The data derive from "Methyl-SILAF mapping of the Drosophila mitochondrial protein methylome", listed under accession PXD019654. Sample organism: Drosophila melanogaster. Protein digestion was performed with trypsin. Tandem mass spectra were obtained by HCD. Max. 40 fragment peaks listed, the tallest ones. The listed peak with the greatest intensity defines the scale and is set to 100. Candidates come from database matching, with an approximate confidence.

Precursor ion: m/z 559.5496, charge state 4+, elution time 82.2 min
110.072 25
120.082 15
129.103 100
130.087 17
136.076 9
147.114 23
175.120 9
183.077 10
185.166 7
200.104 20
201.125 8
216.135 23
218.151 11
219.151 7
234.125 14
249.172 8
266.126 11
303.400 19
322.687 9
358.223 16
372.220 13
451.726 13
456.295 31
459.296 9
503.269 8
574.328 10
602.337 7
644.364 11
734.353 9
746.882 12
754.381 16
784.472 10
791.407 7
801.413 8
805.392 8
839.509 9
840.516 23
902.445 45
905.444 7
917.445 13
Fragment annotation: 110.07: imm(H), 120.08: imm(F), 129.10: y1-H2O, 130.09: y1-NH3, 147.11: y1, 201.13: y2-NH3, 216.14: internal SK, 218.15: y2, 266.13: b3, 322.69: b6^2, 372.22: b7^2, 451.73: y9^2, 459.30: y5, 503.27: b9^2, 574.33: y6, 644.36: b6, 734.35: y7, 746.88: y14^2, 805.39: y8, 902.45: y9
Candidate sequences:
1) AGHKLHVFDISKPAC(cam)DGLAAK | 99%
Modifications: carbamidomethylation on C15; Calculated monoisotopic mass: 2234.1630 Da; Error: +2.8 ppm; Intensity explained: 60%; Bond coverage: 11 of 20; Observed mass: 2234.169 Da; Residues whose order the peaks leave open: A1-H3, K4-H6, F8-D9, I10-K12, G17-A19